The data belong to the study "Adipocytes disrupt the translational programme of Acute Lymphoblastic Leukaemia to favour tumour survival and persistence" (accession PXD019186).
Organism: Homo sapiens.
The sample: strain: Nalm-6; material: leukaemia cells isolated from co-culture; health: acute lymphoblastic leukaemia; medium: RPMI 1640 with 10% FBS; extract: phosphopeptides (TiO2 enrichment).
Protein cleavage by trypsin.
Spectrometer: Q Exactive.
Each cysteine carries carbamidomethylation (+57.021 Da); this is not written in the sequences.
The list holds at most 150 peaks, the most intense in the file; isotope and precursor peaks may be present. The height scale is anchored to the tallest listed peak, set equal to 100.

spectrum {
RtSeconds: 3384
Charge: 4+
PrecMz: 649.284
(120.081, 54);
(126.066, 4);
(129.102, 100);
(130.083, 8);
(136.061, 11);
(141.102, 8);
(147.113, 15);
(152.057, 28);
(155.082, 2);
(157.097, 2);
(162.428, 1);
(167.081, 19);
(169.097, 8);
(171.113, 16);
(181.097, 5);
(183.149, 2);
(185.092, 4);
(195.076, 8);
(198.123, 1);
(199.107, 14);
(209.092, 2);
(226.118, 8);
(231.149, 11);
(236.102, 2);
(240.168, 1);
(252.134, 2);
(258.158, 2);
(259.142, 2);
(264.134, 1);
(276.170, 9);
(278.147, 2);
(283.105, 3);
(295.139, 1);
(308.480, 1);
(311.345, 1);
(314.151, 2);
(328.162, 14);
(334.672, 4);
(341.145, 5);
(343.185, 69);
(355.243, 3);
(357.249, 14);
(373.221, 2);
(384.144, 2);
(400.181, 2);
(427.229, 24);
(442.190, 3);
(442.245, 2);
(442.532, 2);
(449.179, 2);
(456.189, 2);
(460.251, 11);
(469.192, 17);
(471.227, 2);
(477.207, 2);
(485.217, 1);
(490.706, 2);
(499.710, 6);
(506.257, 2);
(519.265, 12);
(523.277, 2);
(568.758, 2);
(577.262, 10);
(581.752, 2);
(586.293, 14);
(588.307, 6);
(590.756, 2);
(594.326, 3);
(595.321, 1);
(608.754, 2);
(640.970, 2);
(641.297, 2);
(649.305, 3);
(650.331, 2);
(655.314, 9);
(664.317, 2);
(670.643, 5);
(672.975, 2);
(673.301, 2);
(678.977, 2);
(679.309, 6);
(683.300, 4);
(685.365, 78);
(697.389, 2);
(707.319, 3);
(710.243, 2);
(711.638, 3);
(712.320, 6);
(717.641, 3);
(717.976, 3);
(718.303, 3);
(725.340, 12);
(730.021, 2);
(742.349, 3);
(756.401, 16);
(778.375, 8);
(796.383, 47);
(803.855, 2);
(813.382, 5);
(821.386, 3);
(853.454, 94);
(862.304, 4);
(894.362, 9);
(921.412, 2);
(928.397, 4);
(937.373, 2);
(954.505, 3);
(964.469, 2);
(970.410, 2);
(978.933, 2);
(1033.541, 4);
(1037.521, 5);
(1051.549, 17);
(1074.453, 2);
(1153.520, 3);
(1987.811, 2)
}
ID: KFPSPPHSSNGHS(+79.97)PQDTSTS(+79.97)PIK picked at isotope +1
Match probability: 0.30
Runners-up: KFPSPPHS(+79.97)SNGHSPQDTSTS(+79.97)PIK picked at isotope +1 [0.15]; KFPSPPHSS(+79.97)NGHSPQDTSTS(+79.97)PIK picked at isotope +1 [0.10]; KFPS(+79.97)PPHSSNGHSPQDTSTS(+79.97)PIK picked at isotope +1 [0.10]; other [0.35]
The fragments leave the site open.
Fragment assignments, assuming the first:
m/z 120.081: immonium F
m/z 129.102: y1-H2O
m/z 147.113: y1
m/z 258.158: b2-H2O
m/z 259.142: b2-NH3
m/z 276.170: b2
m/z 357.249: y3
m/z 373.221: b3
m/z 442.245: b4-H2O
m/z 456.189: y8-NH3(2+)
m/z 460.251: b4
m/z 568.758: y10-NH3(2+)
m/z 577.262: y10(2+)
m/z 712.320: y6
m/z 813.382: y7
m/z 921.412: y17-H3PO4(2+)
m/z 928.397: y8
m/z 1153.520: y10